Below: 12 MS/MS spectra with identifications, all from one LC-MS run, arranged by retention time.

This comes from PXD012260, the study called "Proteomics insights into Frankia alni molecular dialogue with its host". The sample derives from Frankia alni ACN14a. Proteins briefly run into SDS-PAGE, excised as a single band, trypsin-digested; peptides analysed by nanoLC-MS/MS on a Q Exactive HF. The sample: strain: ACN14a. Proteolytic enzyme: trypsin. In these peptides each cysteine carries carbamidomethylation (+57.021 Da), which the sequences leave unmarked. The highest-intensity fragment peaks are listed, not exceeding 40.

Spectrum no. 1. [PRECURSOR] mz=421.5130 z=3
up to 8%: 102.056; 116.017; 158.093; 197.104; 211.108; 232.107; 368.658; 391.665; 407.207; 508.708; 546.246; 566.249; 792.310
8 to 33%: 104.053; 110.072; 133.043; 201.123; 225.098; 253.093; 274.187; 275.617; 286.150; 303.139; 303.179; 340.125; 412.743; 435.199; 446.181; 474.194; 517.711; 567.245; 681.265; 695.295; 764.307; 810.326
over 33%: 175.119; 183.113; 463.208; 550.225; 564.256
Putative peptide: EVSHDMTCQR
Reliability: high
Calculated monoisotopic mass: 1261.5180 Da
Mass error: -0.6 ppm
Matched intensity: 82%
From protein: Pup--protein ligase (pafA, Q0RLT2)
Location: 254-263
Residues the ladder does not order: none
Peak identities: a1 = 102.056; Imm-M = 104.053; Imm-H = 110.072; Imm-C(cam) = 133.043; y1-NH3 = 158.093; y1 = 175.119; internal SH-CO = 197.104; a2 = 201.123; b2-H2O = 211.108; internal SH = 225.098; y3²⁺ = 232.107; internal HD = 253.093; b5-H2O²⁺ = 275.617; y2-NH3 = 286.150; y2 = 303.179; internal SHD = 340.125; b7-H2O²⁺ = 391.665; b4-H2O = 435.199; y3-NH3 = 446.181; y3 = 463.208; y7²⁺ = 474.194; y8-H2O²⁺ = 508.708; y8²⁺ = 517.711; y4-H2O = 546.246; b5-H2O = 550.225; y4 = 564.256; y9²⁺ = 567.245; b6-H2O = 681.265; y5 = 695.295; y6-H2O = 792.310; y6 = 810.326

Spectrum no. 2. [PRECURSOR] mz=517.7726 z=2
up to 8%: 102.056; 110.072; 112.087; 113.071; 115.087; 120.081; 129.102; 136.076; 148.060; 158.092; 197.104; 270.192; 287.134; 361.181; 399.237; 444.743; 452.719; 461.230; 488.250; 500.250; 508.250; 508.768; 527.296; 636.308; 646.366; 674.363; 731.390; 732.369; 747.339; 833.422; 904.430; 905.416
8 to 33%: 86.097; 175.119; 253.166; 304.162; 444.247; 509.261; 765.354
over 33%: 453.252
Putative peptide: LREQFGRE
Reliability: high
Calculated monoisotopic mass: 1033.5305 Da
Mass error: +0.1 ppm
Matched intensity: 50%
From protein: Small ribosomal subunit protein bS1 (rpsA, Q0RPU6)
Location: 511-518
Residues the ladder does not order: none
Peak identities: Imm-L/I = 86.097; Imm-E = 102.056; Imm-R-NH3 = 112.087; Imm-F = 120.081; y1 = 148.060; b2-NH3 = 253.166; b2 = 270.192; y2-NH3 = 287.134; y2 = 304.162; y3 = 361.181; b3 = 399.237; b7²⁺ = 444.247; y7-NH3²⁺ = 452.719; y7²⁺ = 461.230; y4 = 508.250; prec-H2O²⁺ = 508.768; prec-NH3²⁺ = 509.261; b4 = 527.296; y5 = 636.308; a5 = 646.366; b5 = 674.363; b6 = 731.390; y6-H2O = 747.339; y6 = 765.354; y7-NH3 = 904.430

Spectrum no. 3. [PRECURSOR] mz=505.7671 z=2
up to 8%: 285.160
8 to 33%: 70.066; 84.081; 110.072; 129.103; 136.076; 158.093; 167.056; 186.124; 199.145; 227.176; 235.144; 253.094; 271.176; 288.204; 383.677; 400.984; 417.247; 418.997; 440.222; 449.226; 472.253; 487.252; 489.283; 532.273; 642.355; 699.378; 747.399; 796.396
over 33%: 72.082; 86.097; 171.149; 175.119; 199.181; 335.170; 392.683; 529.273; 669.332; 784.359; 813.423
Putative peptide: LLDHDELR
Reliability: high
Calculated monoisotopic mass: 1009.5193 Da
Mass error: +0.4 ppm
Matched intensity: 54%
From protein: 8-oxo-dGTP diphosphatase (mutT, Q0RCR6)
Location: 105-112
Residues the ladder does not order: none
Peak identities: Imm-L/I = 86.097; Imm-H = 110.072; y1-NH3 = 158.093; y1 = 175.119; a2 = 199.181; b2 = 227.176; internal DH = 253.094; y2-NH3 = 271.176; y2 = 288.204; y5²⁺ = 335.170; y6-H2O²⁺ = 383.677; y6²⁺ = 392.683; y3 = 417.247; y7-H2O²⁺ = 440.222; y7²⁺ = 449.226; y4 = 532.273; y5 = 669.332; y6 = 784.359
Looks chimeric with: VVNGLGPAER [z=2] - b2 = 199.145; y4 = 472.253; y5 = 529.273; y6 = 642.355; y7 = 699.378; y8 = 813.423

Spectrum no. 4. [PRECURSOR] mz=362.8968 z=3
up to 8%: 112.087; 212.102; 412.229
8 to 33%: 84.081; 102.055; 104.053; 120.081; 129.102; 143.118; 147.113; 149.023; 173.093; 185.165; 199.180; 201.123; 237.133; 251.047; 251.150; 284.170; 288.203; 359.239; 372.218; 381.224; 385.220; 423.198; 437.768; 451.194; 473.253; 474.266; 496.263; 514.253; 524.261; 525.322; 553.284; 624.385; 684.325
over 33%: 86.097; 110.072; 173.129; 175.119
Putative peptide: VLLHVLGAHK
Reliability: high
Calculated monoisotopic mass: 1085.6709 Da
Mass error: -2.2 ppm
Matched intensity: 39%
From protein: Glycosyltransferase 2-like domain-containing protein (FRAAL6262, Q0RCE0)
Location: 143-152
Residues the ladder does not order: V1-L2, G7-A8
Peak identities: Imm-K-NH3 = 84.081; Imm-L/I = 86.097; Imm-H = 110.072; y1-H2O = 129.102; y1 = 147.113; a2 = 185.165; y2 = 284.170; y7²⁺ = 381.224; y4 = 412.229; y8²⁺ = 437.768; y5 = 525.322; y6 = 624.385

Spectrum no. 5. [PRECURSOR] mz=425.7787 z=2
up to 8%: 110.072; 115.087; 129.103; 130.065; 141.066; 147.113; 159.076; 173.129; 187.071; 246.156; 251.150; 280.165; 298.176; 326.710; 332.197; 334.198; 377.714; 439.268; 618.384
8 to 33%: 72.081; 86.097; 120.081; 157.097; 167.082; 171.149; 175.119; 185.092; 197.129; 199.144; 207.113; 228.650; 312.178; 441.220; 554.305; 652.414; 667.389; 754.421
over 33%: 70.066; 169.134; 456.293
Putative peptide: VVPVPALR
Reliability: fairly high
Calculated monoisotopic mass: 849.5436 Da
Mass error: -0.9 ppm
Matched intensity: 61%
From protein: Acyl-CoA synthetase, long-chain fatty acid:CoA ligase (FRAAL3553, Q0RJW4)
Location: 125-132
Residues the ladder does not order: P3-V4, P5-L7
Peak identities: Imm-P = 70.066; Imm-V = 72.081; Imm-L/I = 86.097; internal VP-CO = 169.134; a2 = 171.149; y1 = 175.119; internal VP = 197.129; b2 = 199.144; y4²⁺ = 228.650; y6²⁺ = 326.710; y4-NH3 = 439.268; y4 = 456.293; y6 = 652.414

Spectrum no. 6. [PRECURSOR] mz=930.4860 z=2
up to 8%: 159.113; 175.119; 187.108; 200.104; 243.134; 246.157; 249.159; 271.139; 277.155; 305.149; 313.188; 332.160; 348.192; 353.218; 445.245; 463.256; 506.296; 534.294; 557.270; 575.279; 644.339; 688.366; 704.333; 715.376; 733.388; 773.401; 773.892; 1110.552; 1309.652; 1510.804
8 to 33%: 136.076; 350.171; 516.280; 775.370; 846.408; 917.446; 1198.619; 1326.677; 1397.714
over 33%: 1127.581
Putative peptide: SVYLAQAPLAAAGQSGEAR
Reliability: high
Calculated monoisotopic mass: 1858.9537 Da
Mass error: +2.0 ppm
Matched intensity: 94%
From protein: Branched-chain amino acid ABC transporter, ATP-binding protein (FRAAL1484, Q0RQN3)
Location: 264-282
Residues the ladder does not order: S1-V2, P8-L9, G13-E17
Peak identities: Imm-Y = 136.076; a2 = 159.113; y1 = 175.119; b2 = 187.108; internal AQ = 200.104; y2 = 246.157; internal YL-CO = 249.159; internal AQA = 271.139; internal YL = 277.155; internal LAQ = 313.188; b3-H2O = 332.160; internal YLA = 348.192; b3 = 350.171; internal APLA = 353.218; b4-H2O = 445.245; b4 = 463.256; a5 = 506.296; b5-H2O = 516.280; b5 = 534.294; b6-H2O = 644.339; y7 = 704.333; b7-H2O = 715.376; b7 = 733.388; y8 = 775.370; y9 = 846.408; y10 = 917.446; y12-NH3 = 1110.552; y12 = 1127.581; y13 = 1198.619; y14-NH3 = 1309.652; y14 = 1326.677; y15 = 1397.714; y16 = 1510.804

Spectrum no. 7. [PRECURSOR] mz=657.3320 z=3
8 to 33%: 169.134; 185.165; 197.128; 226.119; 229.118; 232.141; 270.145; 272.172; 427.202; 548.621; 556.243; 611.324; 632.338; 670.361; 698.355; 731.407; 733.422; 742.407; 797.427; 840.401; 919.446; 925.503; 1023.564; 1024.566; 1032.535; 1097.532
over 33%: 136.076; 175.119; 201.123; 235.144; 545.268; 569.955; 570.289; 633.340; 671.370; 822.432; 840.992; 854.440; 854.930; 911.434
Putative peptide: YVPPAM(+15.99)VVSVAGNLEHDR
Reliability: fairly high
Calculated monoisotopic mass: 1968.9727 Da
Mass error: +0.7 ppm
Matched intensity: 45%
From protein: Zinc protease (FRAAL5752, Q0RDT2)
Location: 228-245
Residues the ladder does not order: Y1-V2, P3-V8, S9-V10, G12-L14, H16-D17
Peak identities: Imm-Y = 136.076; y1 = 175.119; a2 = 235.144; y3 = 427.202; y4 = 556.243; y16³⁺ = 569.955; y16³⁺ isotope = 570.289; b6-CH4SO = 611.324; y16-CH4SO²⁺ = 822.432; y7 = 840.401; y16²⁺ = 854.440; y8 = 911.434; y10 = 1097.532

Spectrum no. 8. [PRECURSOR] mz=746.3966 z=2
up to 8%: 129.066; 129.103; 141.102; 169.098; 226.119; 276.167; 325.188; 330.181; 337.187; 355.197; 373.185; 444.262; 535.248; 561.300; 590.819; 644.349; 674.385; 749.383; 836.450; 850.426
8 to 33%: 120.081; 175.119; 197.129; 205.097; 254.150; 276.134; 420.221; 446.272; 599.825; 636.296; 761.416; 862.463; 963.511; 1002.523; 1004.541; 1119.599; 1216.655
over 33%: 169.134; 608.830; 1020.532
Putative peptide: FGAPVGTTSLDAVTR
Reliability: high
Calculated monoisotopic mass: 1490.7729 Da
Mass error: +3.8 ppm
Matched intensity: 87%
From protein: ABC transporter substrate-binding protein (FRAAL2382, Q0RN61)
Location: 157-171
Residues the ladder does not order: F1-G2, A12-V13
Peak identities: Imm-F = 120.081; internal GA = 129.066; internal AP-CO = 141.102; internal AP = 169.098; internal PV-CO = 169.134; y1 = 175.119; internal PV = 197.129; b2 = 205.097; internal GAP = 226.119; internal PVG = 254.150; b3 = 276.134; y2 = 276.167; internal GAPV = 325.188; internal PVGT = 355.197; b4 = 373.185; y4 = 446.272; y5 = 561.300; y12-H2O²⁺ = 599.825; y12²⁺ = 608.830; y13²⁺ = 644.349; y6 = 674.385; y7 = 761.416; y8 = 862.463; y9 = 963.511; y10-H2O = 1002.523; y10 = 1020.532; y11 = 1119.599; y12 = 1216.655

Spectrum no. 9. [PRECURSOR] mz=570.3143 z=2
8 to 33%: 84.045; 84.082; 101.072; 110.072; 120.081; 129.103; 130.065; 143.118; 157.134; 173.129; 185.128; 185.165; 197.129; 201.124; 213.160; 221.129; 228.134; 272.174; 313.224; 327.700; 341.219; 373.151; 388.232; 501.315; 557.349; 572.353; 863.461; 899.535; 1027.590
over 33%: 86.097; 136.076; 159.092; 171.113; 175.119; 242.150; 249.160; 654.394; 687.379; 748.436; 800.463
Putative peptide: ADWLPPTLAR
Reliability: fairly high
Calculated monoisotopic mass: 1138.6135 Da
Mass error: +0.5 ppm
Matched intensity: 30%
From protein: Amidohydrolase (FRAAL0327, Q0RTU5)
Location: 291-300
Residues the ladder does not order: A1-W3, P5-A9
Peak identities: Imm-L/I = 86.097; Imm-W = 159.092; y1 = 175.119; y6²⁺ = 327.700; b3 = 373.151; y6 = 654.394

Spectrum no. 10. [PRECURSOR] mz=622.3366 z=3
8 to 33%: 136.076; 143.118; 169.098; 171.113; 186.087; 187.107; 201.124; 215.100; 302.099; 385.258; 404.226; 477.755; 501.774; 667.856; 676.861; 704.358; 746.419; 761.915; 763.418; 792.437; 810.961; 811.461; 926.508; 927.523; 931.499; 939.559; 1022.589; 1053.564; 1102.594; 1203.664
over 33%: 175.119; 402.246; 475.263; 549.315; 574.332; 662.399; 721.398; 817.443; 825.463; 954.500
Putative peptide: AGGAPPGLAAPAAAAFVAATGR
Reliability: fairly high
Calculated monoisotopic mass: 1863.9955 Da
Mass error: -4.0 ppm
Matched intensity: 26%
From protein: Succinyl-diaminopimelate desuccinylase (dapE, Q0RCS8)
Location: 285-306
Residues the ladder does not order: A1-G3, A4-A10, P11-A12, A19-G21
Peak identities: y1 = 175.119; b3 = 186.087; y4 = 404.226; y5 = 475.263; y6 = 574.332; y7 = 721.398; b10 = 763.418; y8 = 792.437; b12 = 931.499; y12 = 1102.594
Looks chimeric with: VDEGIEGLVHISELAER [z=3] - y6 = 704.358; y7 = 817.443; y8 = 954.500; y9 = 1053.564

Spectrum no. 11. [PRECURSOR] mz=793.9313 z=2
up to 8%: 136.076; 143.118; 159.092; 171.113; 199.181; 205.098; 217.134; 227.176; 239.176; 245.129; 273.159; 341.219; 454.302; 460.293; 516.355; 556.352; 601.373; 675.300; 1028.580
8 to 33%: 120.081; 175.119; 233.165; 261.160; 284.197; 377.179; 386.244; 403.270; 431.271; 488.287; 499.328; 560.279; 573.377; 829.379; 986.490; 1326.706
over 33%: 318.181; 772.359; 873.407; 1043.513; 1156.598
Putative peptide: IFGLLGITPDEANAR
Reliability: high
Calculated monoisotopic mass: 1585.8464 Da
Mass error: +1.0 ppm
Matched intensity: 85%
From protein: Aspartate--tRNA(Asp/Asn) ligase (aspS, Q0RRF5)
Location: 514-528
Residues the ladder does not order: I1-F2, E11-A14
Peak identities: Imm-F = 120.081; internal GL-CO = 143.118; internal GL = 171.113; y1 = 175.119; internal LL-CO = 199.181; internal FG = 205.098; internal LL = 227.176; a2 = 233.165; b2 = 261.160; internal GLL = 284.197; b3 = 318.181; internal GLLG = 341.219; a4 = 403.270; b4 = 431.271; y5 = 560.279; a6 = 573.377; b6 = 601.373; y6 = 675.300; y7 = 772.359; y8 = 873.407; y9 = 986.490; y10 = 1043.513; y11 = 1156.598; y13 = 1326.706

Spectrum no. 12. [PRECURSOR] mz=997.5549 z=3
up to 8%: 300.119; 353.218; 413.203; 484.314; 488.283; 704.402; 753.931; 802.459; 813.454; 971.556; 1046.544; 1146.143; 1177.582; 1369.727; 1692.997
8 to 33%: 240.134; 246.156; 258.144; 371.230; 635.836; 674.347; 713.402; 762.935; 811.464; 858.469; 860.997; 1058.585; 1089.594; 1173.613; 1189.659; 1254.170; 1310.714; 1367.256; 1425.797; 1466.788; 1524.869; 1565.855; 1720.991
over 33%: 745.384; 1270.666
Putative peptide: EKLLESLLERVDVPVPDSLLAGEIEAR
Reliability: high
Calculated monoisotopic mass: 2989.6336 Da
Mass error: +3.1 ppm
Matched intensity: 97%
From protein: Trigger factor (tig, Q0RPH4)
Location: 284-310
Residues the ladder does not order: E1-K2, L8-D12, G22-E23, I24-E25, A26-R27
Peak identities: b2-H2O = 240.134; y2 = 246.156; b2 = 258.144; internal PDS = 300.119; b3-H2O = 353.218; b3 = 371.230; internal PDSL = 413.203; b4 = 484.314; y4 = 488.283; y12²⁺ = 635.836; y6 = 674.347; b12-H2O²⁺ = 704.402; b12²⁺ = 713.402; y7 = 745.384; b13-H2O²⁺ = 753.931; b13²⁺ = 762.935; b14-H2O²⁺ = 802.459; b14²⁺ = 811.464; y8 = 858.469; b15²⁺ = 860.997; y9 = 971.556; y10 = 1058.585; y20²⁺ = 1089.594; y21²⁺ = 1146.143; y11 = 1173.613; y22²⁺ = 1189.659; y23²⁺ = 1254.170; y12 = 1270.666; y24²⁺ = 1310.714; y25²⁺ = 1367.256; y13 = 1369.727; b12 = 1425.797; y14 = 1466.788; b13 = 1524.869; y15 = 1565.855; a15 = 1692.997; b15 = 1720.991